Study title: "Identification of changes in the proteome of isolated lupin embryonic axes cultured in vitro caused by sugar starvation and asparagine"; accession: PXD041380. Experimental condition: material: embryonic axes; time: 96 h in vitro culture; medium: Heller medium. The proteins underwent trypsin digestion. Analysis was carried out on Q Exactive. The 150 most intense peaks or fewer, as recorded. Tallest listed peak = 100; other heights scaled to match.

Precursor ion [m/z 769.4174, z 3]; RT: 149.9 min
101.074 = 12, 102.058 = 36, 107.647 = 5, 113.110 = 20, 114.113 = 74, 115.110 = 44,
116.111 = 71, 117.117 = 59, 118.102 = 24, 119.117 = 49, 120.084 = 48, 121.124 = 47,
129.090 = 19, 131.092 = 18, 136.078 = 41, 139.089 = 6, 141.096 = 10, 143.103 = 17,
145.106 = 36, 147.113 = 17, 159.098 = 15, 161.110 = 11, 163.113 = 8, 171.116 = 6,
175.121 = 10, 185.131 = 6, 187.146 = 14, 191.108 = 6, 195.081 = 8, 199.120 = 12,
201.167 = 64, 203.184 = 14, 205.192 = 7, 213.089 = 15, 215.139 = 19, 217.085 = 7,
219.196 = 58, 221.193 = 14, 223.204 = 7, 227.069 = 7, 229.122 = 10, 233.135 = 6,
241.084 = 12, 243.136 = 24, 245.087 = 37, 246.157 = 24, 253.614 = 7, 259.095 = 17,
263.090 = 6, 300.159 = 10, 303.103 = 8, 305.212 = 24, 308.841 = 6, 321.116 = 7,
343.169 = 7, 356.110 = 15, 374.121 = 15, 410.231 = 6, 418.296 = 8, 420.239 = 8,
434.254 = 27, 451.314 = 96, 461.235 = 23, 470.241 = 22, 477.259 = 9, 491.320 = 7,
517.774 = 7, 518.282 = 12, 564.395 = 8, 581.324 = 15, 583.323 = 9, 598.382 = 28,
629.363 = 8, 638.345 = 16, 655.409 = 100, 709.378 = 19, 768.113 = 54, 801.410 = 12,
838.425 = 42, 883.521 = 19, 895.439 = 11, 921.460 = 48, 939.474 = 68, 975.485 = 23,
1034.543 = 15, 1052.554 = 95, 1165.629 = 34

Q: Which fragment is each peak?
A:
- y1 +K[iTRAQ8plex], 451.314
- y2 +F, 598.382
- y3 +G, 655.409
- y5 +DL, 883.521
- b1 +[iTRAQ8plex]-E, 434.254
- b2 +F, 581.324
- b3 +G, 638.345
- b4 +A, 709.378
- b5 +E, 838.425
- b6 +T, 939.474
- b7 +L, 1052.554
- b8 +L, 1165.629
- b6-H2O, 921.460
- b7-H2O, 1034.543
- int. EED-H2O, 356.110
- int. EED, 374.121
- whole tag, 305.212
- reporter ion, 113.110
- reporter ion, 114.113
- reporter ion, 115.110
- reporter ion, 116.111
- reporter ion, 117.117
- reporter ion, 118.102
- reporter ion, 119.117

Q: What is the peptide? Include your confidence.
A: [iTRAQ8plex]-EFGAETLLEEDLGFK[iTRAQ8plex]
Probability correct: 0.99
Runners-up: -

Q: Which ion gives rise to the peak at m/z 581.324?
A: m/z 581.324 is due to b2, that is, the first 2 residues (EF), charge 1+.

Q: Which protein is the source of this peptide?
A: Putative cellular retinaldehyde binding/alpha-tocopherol transport, GOLD domain, CRAL/TRIO (Lalb_Chr12g0207351, A0A6A4PPH2, Lupinus albus), residues 137 to 151; number of other genes with the same peptide: 1.

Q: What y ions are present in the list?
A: y1, y2, y3 and y5.

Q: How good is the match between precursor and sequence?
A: The mass error is 0.0 ppm, as the calculated m/z is 769.4174.